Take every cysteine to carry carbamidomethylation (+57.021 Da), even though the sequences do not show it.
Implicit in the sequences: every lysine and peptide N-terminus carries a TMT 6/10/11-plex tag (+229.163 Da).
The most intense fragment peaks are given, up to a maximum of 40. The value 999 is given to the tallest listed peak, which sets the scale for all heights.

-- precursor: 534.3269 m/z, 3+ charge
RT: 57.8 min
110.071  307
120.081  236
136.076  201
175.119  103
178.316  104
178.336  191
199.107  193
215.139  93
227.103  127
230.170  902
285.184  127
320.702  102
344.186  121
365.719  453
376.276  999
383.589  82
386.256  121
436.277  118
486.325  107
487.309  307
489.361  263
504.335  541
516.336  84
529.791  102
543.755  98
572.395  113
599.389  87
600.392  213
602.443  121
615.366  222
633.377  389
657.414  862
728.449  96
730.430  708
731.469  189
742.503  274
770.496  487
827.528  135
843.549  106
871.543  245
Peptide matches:
* ISGLGLTPEQK, 99%
PTMs: only the fixed ones | Elemental formula: C66[13C]8H127N15[15N]2O21 | Calculated mass: 1599.9602 Da | Precursor mass error: -0.8 ppm | Share of listed intensity explained: 71% | Bonds covered: 8 of 10 | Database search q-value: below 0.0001 | Protein's organism: Homo sapiens
Annotated peaks:
110.071  307 unknown
120.081  236 unknown
136.076  201 unknown
175.119  103 unknown
178.316  104 unknown
178.336  191 unknown
199.107  193 int. TP
215.139  93 int. LT
227.103  127 int. PE
230.170  902 tag ion
285.184  127 unknown
320.702  102 unknown
344.186  121 unknown
365.719  453 y4++
376.276  999 y1+
383.589  82 unknown
386.256  121 unknown
436.277  118 unknown
486.325  107 y2-H2O+
487.309  307 b3+
489.361  263 unknown
504.335  541 y2+
516.336  84 unknown
529.791  102 unknown
543.755  98 unknown
572.395  113 a4+
599.389  87 unknown
600.392  213 b4+
602.443  121 unknown
615.366  222 y3-H2O+
633.377  389 y3+
657.414  862 b5+
728.449  96 unknown
730.430  708 y4+
731.469  189 unknown
742.503  274 a6+
770.496  487 b6+
827.528  135 unknown
843.549  106 a7+
871.543  245 b7+

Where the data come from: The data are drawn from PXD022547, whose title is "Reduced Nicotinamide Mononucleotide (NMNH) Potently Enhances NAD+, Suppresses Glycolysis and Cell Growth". The biological material was derived from Homo sapiens. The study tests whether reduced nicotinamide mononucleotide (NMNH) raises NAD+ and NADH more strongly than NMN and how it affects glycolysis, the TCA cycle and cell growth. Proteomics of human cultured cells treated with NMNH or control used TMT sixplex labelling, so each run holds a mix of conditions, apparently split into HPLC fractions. The sample: material: cultured cells. Peptides were produced with trypsin as the protease. Instrument used: Orbitrap Fusion Lumos. Fragmentation used: HCD.